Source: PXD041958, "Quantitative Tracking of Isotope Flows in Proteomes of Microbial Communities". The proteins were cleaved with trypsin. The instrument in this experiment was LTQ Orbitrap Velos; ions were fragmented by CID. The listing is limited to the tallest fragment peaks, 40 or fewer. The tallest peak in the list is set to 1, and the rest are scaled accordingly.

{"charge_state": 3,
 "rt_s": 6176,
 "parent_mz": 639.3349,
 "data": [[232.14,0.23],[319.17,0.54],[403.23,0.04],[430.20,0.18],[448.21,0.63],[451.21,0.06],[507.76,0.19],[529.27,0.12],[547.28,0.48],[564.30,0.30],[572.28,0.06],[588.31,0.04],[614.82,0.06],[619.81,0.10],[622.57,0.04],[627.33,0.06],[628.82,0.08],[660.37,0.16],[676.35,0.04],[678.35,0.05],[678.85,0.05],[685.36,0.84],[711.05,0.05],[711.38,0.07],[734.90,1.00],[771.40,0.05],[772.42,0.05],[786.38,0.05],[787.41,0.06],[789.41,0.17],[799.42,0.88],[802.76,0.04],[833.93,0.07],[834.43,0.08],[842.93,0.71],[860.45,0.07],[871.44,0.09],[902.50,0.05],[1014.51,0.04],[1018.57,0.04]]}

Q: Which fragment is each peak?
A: 232.14 [y2 +GR], 319.17 [y3 +S], 448.21 [y4 +E], 547.28 [y5 +V], 660.37 [y6 +L], 789.41 [y7 +E], 451.21 [b9^2+], 1014.51 [b10 +I], 507.76 [b10^2+], 564.30 [b11^2+ +L], 628.82 [b12^2+ +E], 685.36 [b13^2+ +L], 734.90 [b14^2+ +V], 799.42 [b15^2+ +E], 842.93 [b16^2+ +S], 871.44 [b17^2+ +G], 430.20 [y4-18], 529.27 [y5-18], 771.40 [y7-18], 786.38 [y15-18^2+], 619.81 [b12-18^2+], 676.35 [b13-18^2+], 833.93 [b16-18^2+], 834.43 [b16-18^2+ iso1]

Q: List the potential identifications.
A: RIGDGAEMAILELVESGR 99%

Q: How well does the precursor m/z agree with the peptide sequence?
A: Theoretical m/z 639.3350; mass error -0.2 ppm.